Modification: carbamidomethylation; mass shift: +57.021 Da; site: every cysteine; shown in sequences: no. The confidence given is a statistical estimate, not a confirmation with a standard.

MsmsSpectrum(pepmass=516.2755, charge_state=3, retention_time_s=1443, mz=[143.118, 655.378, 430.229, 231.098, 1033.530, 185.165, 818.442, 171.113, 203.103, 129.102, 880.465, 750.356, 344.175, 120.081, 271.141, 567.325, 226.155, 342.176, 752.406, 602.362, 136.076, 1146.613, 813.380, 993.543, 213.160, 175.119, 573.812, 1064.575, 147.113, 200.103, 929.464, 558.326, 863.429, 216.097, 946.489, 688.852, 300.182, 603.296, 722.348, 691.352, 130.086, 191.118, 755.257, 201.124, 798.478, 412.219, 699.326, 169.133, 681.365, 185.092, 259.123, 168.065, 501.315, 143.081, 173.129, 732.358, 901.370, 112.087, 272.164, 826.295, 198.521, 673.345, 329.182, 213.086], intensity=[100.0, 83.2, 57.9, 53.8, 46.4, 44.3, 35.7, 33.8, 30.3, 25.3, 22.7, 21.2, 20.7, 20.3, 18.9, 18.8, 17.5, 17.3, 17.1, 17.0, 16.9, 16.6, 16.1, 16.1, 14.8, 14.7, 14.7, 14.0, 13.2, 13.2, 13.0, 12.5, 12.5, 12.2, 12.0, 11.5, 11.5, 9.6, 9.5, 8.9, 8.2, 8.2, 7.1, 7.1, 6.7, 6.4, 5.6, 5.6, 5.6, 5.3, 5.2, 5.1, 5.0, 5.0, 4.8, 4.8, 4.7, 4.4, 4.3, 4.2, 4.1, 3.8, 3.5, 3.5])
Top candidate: AVTELSQYPKPGEK
Certainty: 0.99
Mods: none | Formula: C69H111N17O23 | Theoretical neutral mass: 1545.8039 Da | Precursor mass error: +0.5 ppm | Explained intensity: 57% | Cleavages seen: 8 of 13 | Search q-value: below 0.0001 | Species: Sordaria macrospora | Precursor neutral mass: 1545.805 Da | Residues whose order the peaks leave open: A1-V2, T3-E4, S6-Q7, P11-E13
Peak annotations: {"y_1-H2O": 129.102, "y_1-NH3": 130.086, "imm(Y)": 136.076, "a_2": 143.118, "y_1": 147.113, "b_2": 171.113, "int(VT-CO)": 173.129, "int(VT)": 201.124, "int(TE-CO)": 203.103, "int(TE-H2O)": 213.086, "int(SQ)": 216.097, "int(PK)": 226.155, "int(TE)": 231.098, "int(LSQ)": 329.182, "y_4-H2O": 412.219, "y_4": 430.229, "y_5": 558.326, "y_10++": 573.812, "y_6": 655.378, "y_12++": 688.852, "y_7": 818.442, "y_8-NH3": 929.464, "y_9": 1033.530, "y_10": 1146.613}
Another precursor seems to contribute: VIAAQAIQANPHSVK [z=3] - b_2 213.160, y_5 567.325, y_6 681.365, y_7 752.406, y_8 880.465, y_9 993.543

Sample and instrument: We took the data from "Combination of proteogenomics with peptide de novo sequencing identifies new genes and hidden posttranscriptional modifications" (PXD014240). Species sampled: Sordaria macrospora. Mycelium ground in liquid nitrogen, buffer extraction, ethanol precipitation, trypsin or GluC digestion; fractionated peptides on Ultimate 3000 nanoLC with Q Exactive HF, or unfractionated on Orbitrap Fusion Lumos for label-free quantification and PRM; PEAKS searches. The sample: strain: R19027 (wild type); genotype: wild type; genome: PRJNA391581; material: mycelium; time: 7 days; medium: BMM liquid medium; method: trypsin digestion, pH 8. Proteins were digested with trypsin.